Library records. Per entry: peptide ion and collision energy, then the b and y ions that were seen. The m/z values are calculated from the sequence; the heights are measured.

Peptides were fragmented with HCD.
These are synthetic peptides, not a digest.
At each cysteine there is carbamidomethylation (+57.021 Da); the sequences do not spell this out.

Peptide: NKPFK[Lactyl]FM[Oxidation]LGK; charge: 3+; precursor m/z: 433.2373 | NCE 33
(147.113,999) y(1)+
(317.218,965) y(3)+
(204.134,841) y(2)+
(611.322,490) y(5)+
(464.254,325) y(4)+
(243.145,149) b(2)+
(958.507,125) y(7)+
(487.266,124) b(4)+
(159.113,108) y(3)++
(528.283,105) y(8)++
(811.438,103) y(6)+
(306.165,93) y(5)++
(344.195,55) b(5)++
(1055.559,46) y(8)+

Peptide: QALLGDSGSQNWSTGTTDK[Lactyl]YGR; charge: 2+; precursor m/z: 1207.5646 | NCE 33
(313.187,999) b(3)+
(1157.543,696) y(10)+
(595.320,568) y(4)+
(200.103,462) b(2)+
(969.464,430) y(8)+
(1071.506,430) b(11)+
(1344.618,424) b(13)+
(232.140,398) y(2)+
(1070.511,382) y(9)+
(811.394,281) y(6)+
(1343.623,255) y(11)+
(175.119,254) y(1)+
(710.347,218) y(5)+
(395.204,214) y(3)+
(912.442,141) y(7)+
(1457.666,126) y(12)+
(1672.756,113) y(14)+

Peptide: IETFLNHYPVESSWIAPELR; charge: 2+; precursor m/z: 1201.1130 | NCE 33
(1383.727,999) y(12)+
(1546.790,250) y(13)+
(855.436,182) b(7)+
(514.298,155) y(4)+
(288.203,138) y(2)+
(1018.499,137) b(8)+
(585.336,130) y(5)+
(1058.563,127) y(9)+
(175.119,111) y(1)+
(243.134,94) b(2)+
(1683.849,93) y(14)+
(344.182,86) b(3)+
(1187.605,72) y(10)+
(1797.892,69) y(15)+
(491.250,57) b(4)+
(1286.674,38) y(11)+
(971.531,37) y(8)+
(698.420,34) y(6)+
(884.499,34) y(7)+
(718.377,33) b(6)+
(1080.050,25) y(18)++
(604.334,22) b(5)+
(1343.663,16) b(11)+
(1910.976,10) y(16)+
(1029.526,10) y(17)++
(899.450,8) y(15)++
(773.899,8) y(13)++

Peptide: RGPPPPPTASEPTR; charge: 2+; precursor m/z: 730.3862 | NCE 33
(175.119,999) y(1)+
(1087.553,953) b(11)+
(373.219,809) y(3)+
(1303.664,622) y(13)+
(1246.643,519) y(12)+
(1149.590,286) y(11)+
(214.130,195) b(2)+
(623.825,185) y(12)++
(1052.537,167) y(10)+
(575.299,161) y(11)++
(505.288,106) b(5)+

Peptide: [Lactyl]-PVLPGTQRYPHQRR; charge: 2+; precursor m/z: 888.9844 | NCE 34
(269.150,999) b(2)+
(382.234,807) b(3)+
(175.119,328) y(1)+
(170.081,315) b(1)+
(536.308,309) b(5)+
(1181.631,247) b(10)+
(1395.735,109) y(11)+
(921.515,50) b(8)+

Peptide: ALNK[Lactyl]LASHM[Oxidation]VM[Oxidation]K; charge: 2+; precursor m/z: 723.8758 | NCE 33
(499.287,999) b(4)+
(835.380,938) y(7)+
(948.464,719) y(8)+
(294.148,486) y(2)+
(185.128,439) b(2)+
(764.343,406) y(6)+
(299.171,378) b(3)+
(1153.603,260) b(10)+
(1054.535,256) b(9)+
(631.815,243) y(10)++
(147.113,230) y(1)+
(612.372,227) b(5)+
(540.252,202) y(4)+
(677.311,191) y(5)+